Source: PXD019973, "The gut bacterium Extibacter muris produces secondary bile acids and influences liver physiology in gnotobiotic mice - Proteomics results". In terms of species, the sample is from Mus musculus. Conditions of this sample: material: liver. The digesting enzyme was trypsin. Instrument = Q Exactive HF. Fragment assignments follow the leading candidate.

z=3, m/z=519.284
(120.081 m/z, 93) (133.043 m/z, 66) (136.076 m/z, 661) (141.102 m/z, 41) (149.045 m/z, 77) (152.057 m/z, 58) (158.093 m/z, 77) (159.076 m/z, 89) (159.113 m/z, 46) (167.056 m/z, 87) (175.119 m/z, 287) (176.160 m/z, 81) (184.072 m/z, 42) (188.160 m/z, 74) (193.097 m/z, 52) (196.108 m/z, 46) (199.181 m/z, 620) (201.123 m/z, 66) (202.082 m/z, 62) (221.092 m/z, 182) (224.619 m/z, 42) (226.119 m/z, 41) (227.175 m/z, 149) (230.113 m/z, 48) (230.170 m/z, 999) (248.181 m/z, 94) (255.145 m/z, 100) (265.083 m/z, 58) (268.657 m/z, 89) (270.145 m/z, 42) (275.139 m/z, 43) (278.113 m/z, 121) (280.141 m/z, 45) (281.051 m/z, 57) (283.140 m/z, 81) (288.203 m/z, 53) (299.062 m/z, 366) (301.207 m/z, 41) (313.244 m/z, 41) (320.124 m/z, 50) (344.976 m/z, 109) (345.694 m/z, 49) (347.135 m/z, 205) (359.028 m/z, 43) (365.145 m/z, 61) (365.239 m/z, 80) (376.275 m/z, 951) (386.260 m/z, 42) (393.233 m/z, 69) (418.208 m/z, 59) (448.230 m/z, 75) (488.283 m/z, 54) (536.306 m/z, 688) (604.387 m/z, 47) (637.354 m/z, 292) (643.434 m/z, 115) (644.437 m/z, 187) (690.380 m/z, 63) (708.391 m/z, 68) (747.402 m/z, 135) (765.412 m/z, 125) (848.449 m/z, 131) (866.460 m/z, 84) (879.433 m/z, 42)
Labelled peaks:
- 376.275: y1
- 536.306: y2
- 268.657: y2^2+
- 637.354: y3
- 708.391: y4
- 765.412: y5
- 866.460: y6
- 227.175: b2
- 690.380: b7
- 848.449: b9
- 345.694: y4-H2O^2+
- 747.402: y5-H2O
- 199.181: a2
- 159.076: int TG
- 184.072: int GGS-H2O
- 193.097: int YG-CO
- 201.123: int VT
- 202.082: int GGS
- 221.092: int YG
- 230.113: int TGA
- 278.113: int YGG
- 365.145: int YGGS
- 133.043: immonium C(cam)
- 136.076: immonium Y
- 230.170: cleaved tag
Candidate peptides:
* IIYGGSVTGATC[Carbamidomethyl]K[TMT6plex], probability 0.99
Matched intensity: 64%
Cleavages seen: 7 of 12
Organism: Mus musculus